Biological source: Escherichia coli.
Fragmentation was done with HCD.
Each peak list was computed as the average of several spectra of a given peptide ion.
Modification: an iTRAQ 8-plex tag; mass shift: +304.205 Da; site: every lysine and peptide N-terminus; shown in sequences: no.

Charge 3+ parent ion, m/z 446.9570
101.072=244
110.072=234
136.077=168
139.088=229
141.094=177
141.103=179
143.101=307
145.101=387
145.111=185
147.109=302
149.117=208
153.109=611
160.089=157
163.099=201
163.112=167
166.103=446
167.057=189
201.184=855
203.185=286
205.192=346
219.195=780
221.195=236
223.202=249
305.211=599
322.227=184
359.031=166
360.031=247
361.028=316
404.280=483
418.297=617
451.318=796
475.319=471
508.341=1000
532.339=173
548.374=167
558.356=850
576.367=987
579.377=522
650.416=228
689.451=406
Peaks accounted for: 305.211 (intact tag), 418.297 (b1), 451.318 (y1), 475.319 (b2), 508.341 (y2), 548.374 (a3), 558.356 (b3-H2O), 576.367 (b3), 579.377 (y3), 650.416 (y4), 689.451 (b4)
Putative IDs: {"LGTLAAGK": "99%"}
Mods: only the fixed ones; Formula: C46[13C]14H107N15[15N]2O16; Theoretical neutral mass: 1337.8492 Da; Matched intensity: 43%; Cleavages seen: 7 of 7; From protein: N-acetylglucosamine-6-phosphate deacetylase (nagA, P0AF18); Protein positions: 349-356; Species: Escherichia coli